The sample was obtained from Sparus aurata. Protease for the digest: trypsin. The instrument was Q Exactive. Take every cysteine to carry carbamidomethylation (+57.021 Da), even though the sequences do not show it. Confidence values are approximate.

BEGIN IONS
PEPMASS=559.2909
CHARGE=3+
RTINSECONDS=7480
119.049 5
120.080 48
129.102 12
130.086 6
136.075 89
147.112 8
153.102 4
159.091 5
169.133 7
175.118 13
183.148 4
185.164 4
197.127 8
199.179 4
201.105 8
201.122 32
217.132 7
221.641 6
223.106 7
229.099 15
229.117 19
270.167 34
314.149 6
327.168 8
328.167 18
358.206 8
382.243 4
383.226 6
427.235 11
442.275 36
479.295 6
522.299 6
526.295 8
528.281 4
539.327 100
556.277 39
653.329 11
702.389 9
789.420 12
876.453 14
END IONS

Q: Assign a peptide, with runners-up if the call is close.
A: PMVVEPFSSYPPLGR (confidence 0.99)

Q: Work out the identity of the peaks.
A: 120.080 immonium F; 136.075 immonium Y; 175.118 y1; 201.105 a2; 201.122 internal VE-CO; 221.641 y4++; 229.099 b2; 229.117 internal VE; 270.167 y5++; 328.167 b3; 427.235 b4; 442.275 y4; 522.299 y5-NH3; 528.281 a5; 539.327 y5; 556.277 b5; 653.329 b6; 702.389 y6; 789.420 y7; 876.453 y8

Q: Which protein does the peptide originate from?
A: Elongation factor 1-alpha (LOC115578802, A0A671YVJ2), residues 409 to 423 (not unique: other genes encoding it, 1).

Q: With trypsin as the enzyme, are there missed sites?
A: None.